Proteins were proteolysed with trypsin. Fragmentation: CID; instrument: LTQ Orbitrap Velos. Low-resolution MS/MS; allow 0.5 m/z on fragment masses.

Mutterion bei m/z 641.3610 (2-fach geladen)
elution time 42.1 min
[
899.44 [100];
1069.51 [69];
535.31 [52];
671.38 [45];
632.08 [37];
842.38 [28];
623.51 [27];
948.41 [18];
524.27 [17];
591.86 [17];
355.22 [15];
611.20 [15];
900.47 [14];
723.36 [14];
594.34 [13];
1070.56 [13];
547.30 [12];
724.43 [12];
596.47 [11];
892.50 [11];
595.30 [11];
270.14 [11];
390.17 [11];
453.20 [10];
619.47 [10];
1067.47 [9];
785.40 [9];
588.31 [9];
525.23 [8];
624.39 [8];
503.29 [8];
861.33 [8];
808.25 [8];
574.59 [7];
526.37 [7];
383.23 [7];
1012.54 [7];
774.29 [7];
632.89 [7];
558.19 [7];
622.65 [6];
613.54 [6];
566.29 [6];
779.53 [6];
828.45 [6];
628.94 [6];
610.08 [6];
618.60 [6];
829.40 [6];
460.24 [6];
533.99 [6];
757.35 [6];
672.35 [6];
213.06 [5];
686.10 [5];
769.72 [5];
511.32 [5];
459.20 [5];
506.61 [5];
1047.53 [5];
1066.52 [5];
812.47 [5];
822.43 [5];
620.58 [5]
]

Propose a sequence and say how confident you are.
VIGLGGNPALNEK
Match confidence: 99%

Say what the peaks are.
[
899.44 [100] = y9;
1069.51 [69] = y11;
535.31 [52] = y11^2+;
671.38 [45] = y6;
632.08 [37] = prec-18^2+;
842.38 [28] = y8;
623.51 [27] = unassigned;
948.41 [18] = unassigned;
524.27 [17] = unassigned;
591.86 [17] = y12^2+;
355.22 [15] = a4;
611.20 [15] = b7;
900.47 [14] = y9 isotope;
723.36 [14] = unassigned;
594.34 [13] = b7-17;
1070.56 [13] = y11 isotope;
547.30 [12] = unassigned;
724.43 [12] = unassigned;
596.47 [11] = unassigned;
892.50 [11] = b10;
595.30 [11] = unassigned;
270.14 [11] = b3;
390.17 [11] = y3;
453.20 [10] = unassigned;
619.47 [10] = unassigned;
1067.47 [9] = unassigned;
785.40 [9] = y7;
588.31 [9] = unassigned;
525.23 [8] = unassigned;
624.39 [8] = unassigned;
503.29 [8] = y4;
861.33 [8] = unassigned;
808.25 [8] = unassigned;
574.59 [7] = unassigned;
526.37 [7] = unassigned;
383.23 [7] = b4;
1012.54 [7] = y10;
774.29 [7] = unassigned;
632.89 [7] = unassigned;
558.19 [7] = unassigned;
622.65 [6] = unassigned;
613.54 [6] = unassigned;
566.29 [6] = unassigned;
779.53 [6] = b9;
828.45 [6] = unassigned;
628.94 [6] = unassigned;
610.08 [6] = unassigned;
618.60 [6] = unassigned;
829.40 [6] = unassigned;
460.24 [6] = unassigned;
533.99 [6] = unassigned;
757.35 [6] = unassigned;
672.35 [6] = y6 isotope;
213.06 [5] = b2;
686.10 [5] = unassigned;
769.72 [5] = unassigned;
511.32 [5] = unassigned;
459.20 [5] = unassigned;
506.61 [5] = unassigned;
1047.53 [5] = unassigned;
1066.52 [5] = unassigned;
812.47 [5] = unassigned;
822.43 [5] = unassigned;
620.58 [5] = unassigned
]